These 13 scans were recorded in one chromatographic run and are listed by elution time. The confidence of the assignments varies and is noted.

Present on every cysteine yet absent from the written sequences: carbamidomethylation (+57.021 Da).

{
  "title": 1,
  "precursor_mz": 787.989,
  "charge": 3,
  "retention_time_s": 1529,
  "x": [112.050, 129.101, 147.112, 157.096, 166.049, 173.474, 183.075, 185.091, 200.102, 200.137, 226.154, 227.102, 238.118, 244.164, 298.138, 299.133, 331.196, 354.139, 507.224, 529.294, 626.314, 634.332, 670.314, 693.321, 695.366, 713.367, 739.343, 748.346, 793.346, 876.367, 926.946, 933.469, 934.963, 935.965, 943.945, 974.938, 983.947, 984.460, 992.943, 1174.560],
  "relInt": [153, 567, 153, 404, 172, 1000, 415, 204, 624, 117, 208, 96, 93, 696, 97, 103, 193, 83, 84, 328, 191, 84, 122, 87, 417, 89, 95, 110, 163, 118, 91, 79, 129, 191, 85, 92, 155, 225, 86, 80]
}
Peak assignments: {"147.112": "y1 +K", "244.164": "y2 +P", "331.196": "y3 +S", "529.294": "y5 +PT", "793.346": "y7 +PS(ph)", "200.102": "b2 +AQ", "129.101": "y1-H2O", "226.154": "y2-H2O", "157.096": "y3-H2O++", "695.366": "y7-H3PO4", "507.224": "y9-H3PO4++", "183.075": "b2-NH3", "185.091": "SP internal"}
Proposed sequence: AQGGQTQS(ph)PTKSHT(ph)PS(ph)PTSPK
Assignment confidence: tentative, 40%
Also possible: AQGGQTQSPTKS(ph)HT(ph)PS(ph)PTSPK, doubtful, 15%; AQGGQTQSPT(ph)KSHT(ph)PS(ph)PTSPK, doubtful, 10%; AQGGQTQS(ph)PTKS(ph)HTPS(ph)PTSPK, doubtful, 5%

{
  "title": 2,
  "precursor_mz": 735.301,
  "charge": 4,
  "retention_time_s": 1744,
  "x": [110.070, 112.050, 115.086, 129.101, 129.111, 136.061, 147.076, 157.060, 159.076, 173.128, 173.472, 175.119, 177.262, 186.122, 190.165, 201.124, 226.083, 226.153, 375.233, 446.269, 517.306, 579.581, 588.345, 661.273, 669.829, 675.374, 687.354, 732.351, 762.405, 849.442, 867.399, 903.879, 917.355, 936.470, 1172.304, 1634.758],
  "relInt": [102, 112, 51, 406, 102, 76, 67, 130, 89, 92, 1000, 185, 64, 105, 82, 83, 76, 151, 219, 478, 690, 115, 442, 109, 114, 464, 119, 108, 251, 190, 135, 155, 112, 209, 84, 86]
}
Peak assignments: {"175.119": "y1 +R", "375.233": "y3 +TV", "446.269": "y4 +A", "517.306": "y5 +A", "588.345": "y6 +A", "675.374": "y7 +S", "762.405": "y8 +S", "849.442": "y9 +S", "936.470": "y10 +S", "917.355": "b16-H3PO4++", "159.076": "AS internal", "173.128": "TV-CO internal", "201.124": "TV internal", "110.070": "immonium H", "129.111": "immonium R"}
Proposed sequence: LPRHS(ph)DSGS(ph)DS(ph)KHDATASSSSAAATVR
Assignment confidence: doubtful, 10%
Also possible: LPRHS(ph)DS(ph)GSDS(ph)KHDATASSSSAAATVR, doubtful, 10%; LPRHSDS(ph)GS(ph)DS(ph)KHDATASSSSAAATVR, doubtful, 10%; LPRHS(ph)DS(ph)GS(ph)DSKHDATASSSSAAATVR, doubtful, 10%

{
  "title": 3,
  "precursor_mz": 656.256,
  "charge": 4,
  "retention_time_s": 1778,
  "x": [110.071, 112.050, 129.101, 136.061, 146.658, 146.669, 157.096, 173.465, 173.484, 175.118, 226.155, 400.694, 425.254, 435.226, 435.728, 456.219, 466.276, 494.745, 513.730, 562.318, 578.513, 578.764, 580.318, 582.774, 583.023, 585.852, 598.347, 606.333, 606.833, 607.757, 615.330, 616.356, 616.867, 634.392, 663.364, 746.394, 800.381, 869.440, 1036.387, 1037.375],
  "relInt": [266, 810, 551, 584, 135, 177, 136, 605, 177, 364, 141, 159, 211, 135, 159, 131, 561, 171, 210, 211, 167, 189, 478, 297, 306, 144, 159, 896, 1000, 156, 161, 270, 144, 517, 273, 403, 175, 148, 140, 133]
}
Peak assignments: {"175.118": "y1 +R", "425.254": "y3 +HI", "562.318": "y4 +H", "663.364": "y5 +T", "456.219": "b7-H3PO4++", "513.730": "b8-H3PO4++", "110.071": "immonium H"}
Proposed sequence: ERREEQT(ph)DTS(ph)DGES(ph)VTHHIR
Assignment confidence: doubtful, 35%
Also possible: ERREEQT(ph)DT(ph)S(ph)DGESVTHHIR, doubtful, 25%; ERREEQT(ph)DT(ph)SDGES(ph)VTHHIR, doubtful, 20%

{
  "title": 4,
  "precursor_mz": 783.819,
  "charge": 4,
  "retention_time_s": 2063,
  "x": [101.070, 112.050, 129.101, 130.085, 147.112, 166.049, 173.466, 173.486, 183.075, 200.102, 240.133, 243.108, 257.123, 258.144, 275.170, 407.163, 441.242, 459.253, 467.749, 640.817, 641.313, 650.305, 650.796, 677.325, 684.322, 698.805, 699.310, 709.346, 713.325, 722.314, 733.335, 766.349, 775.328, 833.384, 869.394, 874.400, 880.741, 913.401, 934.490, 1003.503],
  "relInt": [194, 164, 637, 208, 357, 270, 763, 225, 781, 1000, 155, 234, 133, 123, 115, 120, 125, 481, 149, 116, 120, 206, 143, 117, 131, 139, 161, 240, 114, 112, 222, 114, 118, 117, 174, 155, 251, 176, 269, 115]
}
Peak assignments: {"147.112": "y1 +K", "275.170": "y2 +Q", "459.253": "y4 +PS", "709.346": "y6 +SY", "934.490": "y8 +PK", "467.749": "y8++", "650.305": "y11++ +PT(ph)S", "200.102": "b2 +AQ", "257.123": "b3 +G", "129.101": "y1-H2O", "130.085": "y1-NH3", "258.144": "y2-NH3", "441.242": "y4-H2O", "1003.503": "y9-H2O", "733.335": "y13-H3PO4++", "183.075": "b2-NH3", "243.108": "QGG internal", "101.070": "immonium Q"}
Proposed sequence: AQGGQT(ph)QS(ph)PTKSHTPS(ph)PT(ph)SPKSYPSQK
Assignment confidence: doubtful, 25%
Also possible: AQGGQT(ph)QS(ph)PTKSHTPSPT(ph)S(ph)PKSYPSQK, doubtful, 20%; AQGGQTQS(ph)PT(ph)KSHTPS(ph)PT(ph)SPKSYPSQK, doubtful, 20%; AQGGQTQS(ph)PT(ph)KSHTPSPT(ph)S(ph)PKSYPSQK, doubtful, 15%

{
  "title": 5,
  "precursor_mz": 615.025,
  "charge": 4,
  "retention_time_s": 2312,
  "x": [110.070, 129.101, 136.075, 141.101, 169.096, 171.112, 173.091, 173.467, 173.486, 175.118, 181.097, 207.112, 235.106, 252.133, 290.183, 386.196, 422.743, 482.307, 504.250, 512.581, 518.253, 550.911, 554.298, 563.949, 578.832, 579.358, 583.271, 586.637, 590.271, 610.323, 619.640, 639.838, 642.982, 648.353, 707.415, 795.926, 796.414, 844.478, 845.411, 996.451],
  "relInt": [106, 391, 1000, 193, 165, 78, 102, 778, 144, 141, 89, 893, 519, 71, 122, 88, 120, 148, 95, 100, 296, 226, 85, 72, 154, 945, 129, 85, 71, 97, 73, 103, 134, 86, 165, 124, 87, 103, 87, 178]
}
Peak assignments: {"175.118": "y1 +R", "482.307": "y4 +PPI", "579.358": "y5 +P", "290.183": "y5++", "707.415": "y6 +Q", "844.478": "y7 +H", "422.743": "y7++", "578.832": "y10++ +PSK", "235.106": "b2 +YA", "504.250": "b5 +TPA", "796.414": "y14-H3PO4++", "207.112": "a2", "141.101": "PA-CO internal", "169.096": "PA internal", "173.091": "AT internal", "110.070": "immonium H", "136.075": "immonium Y"}
Proposed sequence: YATPAPS(ph)AKS(ph)S(ph)PSKHQPPPIR
Assignment confidence: tentative, 40%
Also possible: YAT(ph)PAPSAKS(ph)S(ph)PSKHQPPPIR, doubtful, 25%; YAT(ph)PAPS(ph)AKSS(ph)PSKHQPPPIR, doubtful, 15%

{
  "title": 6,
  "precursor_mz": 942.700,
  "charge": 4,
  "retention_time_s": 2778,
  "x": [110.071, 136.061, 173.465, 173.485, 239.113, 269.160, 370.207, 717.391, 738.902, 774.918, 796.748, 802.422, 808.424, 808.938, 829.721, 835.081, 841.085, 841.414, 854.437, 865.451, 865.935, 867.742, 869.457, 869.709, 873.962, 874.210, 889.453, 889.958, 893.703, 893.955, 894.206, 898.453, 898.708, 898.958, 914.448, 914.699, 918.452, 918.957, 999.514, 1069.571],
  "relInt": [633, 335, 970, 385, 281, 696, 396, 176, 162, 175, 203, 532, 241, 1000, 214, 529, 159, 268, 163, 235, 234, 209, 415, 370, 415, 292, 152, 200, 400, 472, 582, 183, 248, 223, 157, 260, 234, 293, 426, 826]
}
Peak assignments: none
Proposed sequence: unassigned

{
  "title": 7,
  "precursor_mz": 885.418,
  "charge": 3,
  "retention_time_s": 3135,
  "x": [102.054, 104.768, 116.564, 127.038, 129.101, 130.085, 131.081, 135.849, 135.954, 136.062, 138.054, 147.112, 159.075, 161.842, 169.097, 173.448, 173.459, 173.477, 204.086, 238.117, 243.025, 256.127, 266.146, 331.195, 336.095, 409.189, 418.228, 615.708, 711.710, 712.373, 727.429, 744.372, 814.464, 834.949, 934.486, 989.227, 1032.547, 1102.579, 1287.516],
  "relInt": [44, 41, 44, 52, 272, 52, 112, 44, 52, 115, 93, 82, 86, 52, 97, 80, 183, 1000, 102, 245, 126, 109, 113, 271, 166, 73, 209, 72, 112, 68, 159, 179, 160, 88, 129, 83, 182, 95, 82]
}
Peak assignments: {"147.112": "y1 +K", "331.195": "y3 +PS", "418.228": "y4 +S", "727.429": "y7 +PLV", "814.464": "y8 +S", "834.949": "y16++", "159.075": "b2 +SA", "256.127": "b3 +P", "129.101": "y1-H2O", "130.085": "y1-NH3", "238.117": "b3-H2O", "131.081": "a2", "336.095": "PAS(ph) internal", "102.054": "immonium E"}
Proposed sequence: SAPAS(ph)PVQS(ph)PAKEAETKSPLVSPSK via the M+1 peak
Assignment confidence: leaning, 75%
Also possible: none close

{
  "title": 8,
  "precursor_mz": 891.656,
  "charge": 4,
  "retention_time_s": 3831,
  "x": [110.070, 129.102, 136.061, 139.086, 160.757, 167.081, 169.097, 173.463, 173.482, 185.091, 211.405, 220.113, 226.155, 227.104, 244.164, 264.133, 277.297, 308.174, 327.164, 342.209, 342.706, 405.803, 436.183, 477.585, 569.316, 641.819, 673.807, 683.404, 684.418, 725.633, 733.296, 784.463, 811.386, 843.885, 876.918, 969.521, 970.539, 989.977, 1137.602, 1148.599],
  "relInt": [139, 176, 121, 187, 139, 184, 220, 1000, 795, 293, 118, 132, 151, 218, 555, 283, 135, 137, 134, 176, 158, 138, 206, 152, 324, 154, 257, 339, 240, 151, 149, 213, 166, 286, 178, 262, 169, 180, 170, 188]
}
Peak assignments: {"244.164": "y2 +PK", "683.404": "y7", "342.209": "y7++", "784.463": "y8 +T", "969.521": "y11 +GGA", "569.316": "y13++ +PA", "185.091": "b2 +SP", "129.102": "y1-H2O", "226.155": "y2-H2O", "167.081": "b2-H2O", "327.164": "GATP internal", "110.070": "immonium H"}
Proposed sequence: SPSPPDGS(ph)PAAT(ph)PEIRVN(deam)HEPEPAGGATPGATLPK
Assignment confidence: tentative, 40%
Also possible: none close

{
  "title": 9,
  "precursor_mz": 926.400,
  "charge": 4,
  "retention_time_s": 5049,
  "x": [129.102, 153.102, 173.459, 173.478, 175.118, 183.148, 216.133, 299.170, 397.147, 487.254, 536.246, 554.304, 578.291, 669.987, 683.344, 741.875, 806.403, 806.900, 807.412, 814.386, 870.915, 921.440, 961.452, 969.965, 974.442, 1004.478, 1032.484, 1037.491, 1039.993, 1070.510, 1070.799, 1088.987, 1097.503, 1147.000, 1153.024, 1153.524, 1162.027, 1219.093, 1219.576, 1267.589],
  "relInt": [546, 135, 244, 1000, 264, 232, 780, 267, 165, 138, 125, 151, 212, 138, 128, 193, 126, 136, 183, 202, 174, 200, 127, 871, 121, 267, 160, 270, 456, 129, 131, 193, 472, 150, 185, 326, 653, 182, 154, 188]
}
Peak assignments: {"175.118": "y1 +R", "554.304": "y4 +ELH", "683.344": "y5 +E", "814.386": "y6 +M", "741.875": "y12++", "806.403": "y13++ +E", "870.915": "y14++ +E", "921.440": "y15++ +T", "969.965": "y16++ +P", "1088.987": "y18++ +AS(ph)", "216.133": "b2 +SK", "397.147": "b3 +T(ph)", "961.452": "y16-NH3++", "1004.478": "y17-H3PO4++", "1039.993": "y18-H3PO4++", "1097.503": "y19-H3PO4++", "1162.027": "y20-H3PO4++", "299.170": "b3-H3PO4", "974.442": "b9-H3PO4", "536.246": "b10-H3PO4++", "806.900": "y13++ M+1"}
Proposed sequence: SKT(ph)PPSNLS(ph)PIEDAS(ph)PTEELRQAAEMEELHR
Assignment confidence: leaning, 75%
Also possible: SKT(ph)PPS(ph)NLSPIEDAS(ph)PTEELRQAAEMEELHR, doubtful, 15%

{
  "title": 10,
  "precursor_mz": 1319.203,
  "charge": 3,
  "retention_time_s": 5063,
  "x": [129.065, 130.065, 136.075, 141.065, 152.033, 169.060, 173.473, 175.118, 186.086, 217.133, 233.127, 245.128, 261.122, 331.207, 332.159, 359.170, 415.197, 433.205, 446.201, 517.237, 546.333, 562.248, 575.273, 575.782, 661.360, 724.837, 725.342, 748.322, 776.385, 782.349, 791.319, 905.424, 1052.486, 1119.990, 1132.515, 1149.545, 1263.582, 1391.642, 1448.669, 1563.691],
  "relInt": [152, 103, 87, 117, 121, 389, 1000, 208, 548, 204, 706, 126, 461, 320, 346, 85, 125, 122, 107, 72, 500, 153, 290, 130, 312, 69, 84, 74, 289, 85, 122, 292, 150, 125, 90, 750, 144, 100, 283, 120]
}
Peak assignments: {"175.118": "y1 +R", "331.207": "y3 +GV", "546.333": "y5 +SK", "661.360": "y6 +D", "776.385": "y7 +D", "905.424": "y8 +E", "1052.486": "y9 +F", "1149.545": "y10 +P", "575.273": "y10++", "1263.582": "y11 +N", "1391.642": "y13 +GA", "1448.669": "y14 +G", "724.837": "y14++", "1563.691": "y15 +N(deam)", "782.349": "y15++", "1119.990": "y22++", "186.086": "b2 +GQ", "446.201": "b4 +PY", "517.237": "b5 +A", "1132.515": "y10-NH3", "169.060": "b2-NH3", "129.065": "GA internal", "217.133": "PF-CO internal", "233.127": "PY-CO internal", "245.128": "PF internal", "261.122": "PY internal", "332.159": "PYA internal", "359.170": "NPF internal", "136.075": "immonium Y", "725.342": "y14++ M+1"}
Proposed sequence: GQPYAT(ph)EWSDDESGNPFGGSETN(deam)GGANPFEDDSKGVR
Assignment confidence: fairly confident, 90%
Also possible: none close
Share of listed intensity explained: 78%

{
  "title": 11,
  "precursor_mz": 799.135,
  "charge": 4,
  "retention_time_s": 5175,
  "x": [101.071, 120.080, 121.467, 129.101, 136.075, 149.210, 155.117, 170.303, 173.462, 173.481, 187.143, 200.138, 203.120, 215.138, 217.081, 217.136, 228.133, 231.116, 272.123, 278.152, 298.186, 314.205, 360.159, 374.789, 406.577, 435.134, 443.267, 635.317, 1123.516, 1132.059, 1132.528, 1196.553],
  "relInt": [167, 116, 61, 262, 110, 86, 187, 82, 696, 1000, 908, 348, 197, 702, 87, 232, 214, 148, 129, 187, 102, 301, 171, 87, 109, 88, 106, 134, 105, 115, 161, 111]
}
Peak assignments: {"278.152": "y2 +MK", "635.317": "y5 +NKD", "1123.516": "y9", "1132.528": "y19++", "1196.553": "y20++ +Q", "215.138": "b2 +TL", "314.205": "b3 +V", "129.101": "y1-H2O", "187.143": "a2", "360.159": "MLD internal", "101.071": "immonium Q"}
Proposed sequence: TLVMLDEQGEQLERIEEGMDQ(deam)INKDMK
Assignment confidence: tentative, 45%
Also possible: TLVMLDEQGEQ(deam)LERIEEGMDQINKDMK, doubtful, 25%; TLVMLDEQGEQLERIEEGMDQIN(deam)KDMK, doubtful, 10%

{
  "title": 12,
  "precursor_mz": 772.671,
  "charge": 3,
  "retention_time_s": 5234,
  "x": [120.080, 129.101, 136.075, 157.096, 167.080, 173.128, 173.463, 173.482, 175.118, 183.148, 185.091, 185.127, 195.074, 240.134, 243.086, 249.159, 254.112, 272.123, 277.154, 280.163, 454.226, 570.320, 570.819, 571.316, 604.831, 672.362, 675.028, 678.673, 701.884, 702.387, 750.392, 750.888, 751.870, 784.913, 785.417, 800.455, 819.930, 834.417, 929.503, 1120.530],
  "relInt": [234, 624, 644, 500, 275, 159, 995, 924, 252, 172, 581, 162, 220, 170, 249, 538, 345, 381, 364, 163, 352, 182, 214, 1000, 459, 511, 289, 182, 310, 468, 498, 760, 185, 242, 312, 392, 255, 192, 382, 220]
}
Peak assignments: {"175.118": "y1 +R", "571.316": "y5", "672.362": "y6 +T", "800.455": "y7 +K", "929.503": "y8 +E", "570.320": "y10++ +PL", "185.091": "b2 +SP", "272.123": "b3 +S", "277.154": "y5-H2O++", "604.831": "y11-H3PO4++", "701.884": "y13-H3PO4++", "167.080": "b2-H2O", "254.112": "b3-H2O", "454.226": "b5-H3PO4", "157.096": "a2", "570.819": "y10++ M+1", "702.387": "y13-H3PO4++ M+1"}
Proposed sequence: SPSLS(ph)PS(ph)PPS(ph)PLEKTPLGER
Assignment confidence: fairly confident, 95%
Also possible: none close
Share of listed intensity explained: 45%

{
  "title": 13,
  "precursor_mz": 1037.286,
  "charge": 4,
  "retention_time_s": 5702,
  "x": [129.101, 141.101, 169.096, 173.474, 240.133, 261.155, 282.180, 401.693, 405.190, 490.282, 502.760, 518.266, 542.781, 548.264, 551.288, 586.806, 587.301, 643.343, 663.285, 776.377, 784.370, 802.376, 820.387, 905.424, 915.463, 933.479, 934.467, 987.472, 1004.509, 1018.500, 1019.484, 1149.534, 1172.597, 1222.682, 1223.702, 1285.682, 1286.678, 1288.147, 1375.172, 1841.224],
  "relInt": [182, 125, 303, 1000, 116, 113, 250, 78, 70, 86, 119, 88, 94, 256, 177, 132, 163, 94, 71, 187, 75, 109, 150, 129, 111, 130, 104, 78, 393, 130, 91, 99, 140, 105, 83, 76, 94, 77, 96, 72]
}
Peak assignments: {"261.155": "y2 +NK", "548.264": "y5 +GTE", "663.285": "y6 +D", "776.377": "y7 +L", "905.424": "y8 +E", "1018.500": "y9 +L", "1149.534": "y10 +M", "405.190": "b4", "518.266": "b5 +I", "820.387": "b8 +NST", "933.479": "b9 +I", "1004.509": "b10 +A", "502.760": "b10++", "551.288": "b11++ +P", "1172.597": "b12 +A", "586.806": "b12++", "1285.682": "b13 +L", "643.343": "b13++", "129.101": "y1-H2O", "802.376": "b8-H2O", "401.693": "b8-H2O++", "915.463": "b9-H2O", "987.472": "b10-NH3", "542.781": "b11-NH3++", "240.133": "a3", "141.101": "AP-CO internal", "169.096": "AP internal", "282.180": "IAP internal", "1286.678": "b13 M+1"}
Proposed sequence: AVD(-h2o)HINSTIAPALISSGLSVVEQEKLDNLMLELDGTENK
Assignment confidence: doubtful, 35%
Also possible: none close

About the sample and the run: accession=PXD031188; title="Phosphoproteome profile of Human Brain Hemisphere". Sample origin: Homo sapiens. Sample details: material: brain, frontal cortex; hemisphere: left; extract: TiO2 phosphopeptide enrichment. Protein digestion was performed with trypsin. Instrument and fragmentation method: Orbitrap Fusion, HCD.